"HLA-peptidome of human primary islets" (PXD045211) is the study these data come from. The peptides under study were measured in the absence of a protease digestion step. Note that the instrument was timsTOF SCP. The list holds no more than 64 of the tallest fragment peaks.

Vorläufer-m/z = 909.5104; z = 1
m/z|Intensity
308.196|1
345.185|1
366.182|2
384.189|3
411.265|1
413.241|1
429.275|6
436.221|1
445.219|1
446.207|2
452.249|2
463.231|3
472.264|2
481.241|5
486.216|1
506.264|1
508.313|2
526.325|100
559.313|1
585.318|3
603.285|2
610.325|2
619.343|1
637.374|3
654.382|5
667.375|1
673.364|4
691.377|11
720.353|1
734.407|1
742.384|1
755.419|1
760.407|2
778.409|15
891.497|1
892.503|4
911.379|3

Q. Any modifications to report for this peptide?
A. No, nothing to report.

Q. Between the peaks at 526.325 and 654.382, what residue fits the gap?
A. With a residue mass of 128.059, glutamine (Q) matches the gap of 128.057.

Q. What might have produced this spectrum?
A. GPTQPPLSL, 99%

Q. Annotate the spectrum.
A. {"y4": 429.275, "y5": 526.325, "y6": 654.382, "b4": 384.189, "b5": 481.241, "b7": 691.377, "b8": 778.409, "y4-H2O": 411.265, "y5-H2O": 508.313, "b4-H2O": 366.182, "b5-H2O": 463.231, "b7-H2O": 673.364, "b8-H2O": 760.407, "prec-H2O": 891.497, "internal-PPL": 308.196}

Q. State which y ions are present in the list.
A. y4, y5 and y6.